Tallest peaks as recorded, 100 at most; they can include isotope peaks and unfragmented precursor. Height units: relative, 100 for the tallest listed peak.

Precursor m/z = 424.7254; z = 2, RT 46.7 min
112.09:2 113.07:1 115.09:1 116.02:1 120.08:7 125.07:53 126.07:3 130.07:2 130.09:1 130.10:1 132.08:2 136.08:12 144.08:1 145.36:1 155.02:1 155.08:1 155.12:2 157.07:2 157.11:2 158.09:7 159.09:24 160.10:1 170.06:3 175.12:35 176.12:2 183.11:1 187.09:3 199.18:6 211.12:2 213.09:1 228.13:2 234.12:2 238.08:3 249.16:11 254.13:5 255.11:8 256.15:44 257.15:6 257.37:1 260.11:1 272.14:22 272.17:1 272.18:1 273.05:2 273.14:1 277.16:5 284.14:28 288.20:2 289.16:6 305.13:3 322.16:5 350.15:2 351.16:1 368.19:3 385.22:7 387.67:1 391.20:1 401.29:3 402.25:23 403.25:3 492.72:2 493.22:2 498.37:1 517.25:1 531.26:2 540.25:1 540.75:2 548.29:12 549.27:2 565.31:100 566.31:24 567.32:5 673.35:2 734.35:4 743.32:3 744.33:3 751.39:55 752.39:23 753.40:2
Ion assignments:
565.31: y4
751.39: y5
256.15: a2
175.12: y1
284.14: b2
159.09: immonium W
566.31: y4 iso1
402.25: y3
752.39: y5 iso1
272.14: y2-NH3
136.08: immonium Y
548.29: y4-NH3
249.16: internal YL-CO
158.09: y1-NH3
385.22: y3-NH3
257.15: a2 iso1
289.16: y2
567.32: y4 iso2
277.16: internal YL
322.16: internal WY-CO
403.25: y3 iso1
350.15: internal WY
753.40: y5 iso2
112.09: immonium R-NH3
157.11: y1-H2O
176.12: y1 iso1
228.13: internal LN
160.10: immonium W iso1
Candidate: PWYLNR
ID confidence: 99%
Elemental formula: C41H57N11O9; Monoisotopic mass: 847.4341 Da; Bonds covered: 5 of 5; Source protein: Beta-hexosaminidase subunit alpha (HEXA, P06865); Species: Homo sapiens; Precursor neutral mass: 847.436 Da; Order not fixed by the main ion series: none

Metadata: The origin of the sample is Homo sapiens. Fragmentation | HCD.